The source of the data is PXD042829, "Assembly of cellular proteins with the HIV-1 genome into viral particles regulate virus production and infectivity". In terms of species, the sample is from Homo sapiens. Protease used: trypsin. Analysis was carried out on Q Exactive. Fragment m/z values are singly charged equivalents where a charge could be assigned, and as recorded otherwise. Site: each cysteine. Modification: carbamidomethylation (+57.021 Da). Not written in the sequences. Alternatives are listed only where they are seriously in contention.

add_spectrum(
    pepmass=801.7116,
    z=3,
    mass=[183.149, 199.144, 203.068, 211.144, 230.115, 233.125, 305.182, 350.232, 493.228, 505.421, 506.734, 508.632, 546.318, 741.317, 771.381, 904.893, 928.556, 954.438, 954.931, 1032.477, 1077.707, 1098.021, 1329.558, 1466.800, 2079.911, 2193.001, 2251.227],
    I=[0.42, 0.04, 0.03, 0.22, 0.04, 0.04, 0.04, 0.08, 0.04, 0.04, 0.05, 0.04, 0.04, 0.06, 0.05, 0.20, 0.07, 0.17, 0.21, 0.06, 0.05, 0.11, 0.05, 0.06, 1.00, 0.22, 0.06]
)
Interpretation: LPIGDVATQYFADRDMFCAGR
Est. probability: 0.90
Chemical formula: C105H159N29O32S2
Calculated mass: 2402.1147 Da
Mass error: -0.7 ppm
Bonds covered: 6 of 20
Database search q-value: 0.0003
From protein: T-complex protein 1 subunit eta (CCT7, Q99832)
Position in protein: 293-313
Organism: Homo sapiens
Precursor neutral mass: 2402.113 Da
Identified fragments: 741.317 y6, 506.734 y8++, 904.893 y15++, 954.438 y16++, 2079.911 y18, 2193.001 y19, 211.144 b2, 183.149 a2, 230.115 internal TQ, 954.931 y16++ M+1